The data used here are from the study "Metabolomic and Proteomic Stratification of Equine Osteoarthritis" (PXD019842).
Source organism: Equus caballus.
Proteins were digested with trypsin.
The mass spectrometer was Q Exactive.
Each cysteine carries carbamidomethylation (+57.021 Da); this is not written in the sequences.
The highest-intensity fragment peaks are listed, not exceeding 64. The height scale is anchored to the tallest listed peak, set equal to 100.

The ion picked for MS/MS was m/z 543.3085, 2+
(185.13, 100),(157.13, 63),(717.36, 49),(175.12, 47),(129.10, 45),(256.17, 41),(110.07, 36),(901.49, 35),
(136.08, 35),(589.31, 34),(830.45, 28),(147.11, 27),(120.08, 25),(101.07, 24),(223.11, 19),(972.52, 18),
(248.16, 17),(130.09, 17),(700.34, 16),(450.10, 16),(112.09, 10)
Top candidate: LAALQNSVNR
How sure: 99%
Modified residues: none; Molecular formula: C45H80N16O15; Calculated mass: 1084.5989 Da; Bonds covered: 6 of 9; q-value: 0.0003; Protein: Fibulin-7 (FBLN7, F6WD07); Protein positions: 89-98; Observed mass: 1084.602 Da
Marked peaks:
| m/z | ion |
|---|---|
| 101.07 | immonium Q |
| 112.09 | immonium R-NH3 |
| 157.13 | a2 |
| 175.12 | y1 |
| 185.13 | b2 |
| 256.17 | b3 |
| 589.31 | y5 |
| 700.34 | y6-NH3 |
| 717.36 | y6 |
| 830.45 | y7 |
| 901.49 | y8 |
| 972.52 | y9 |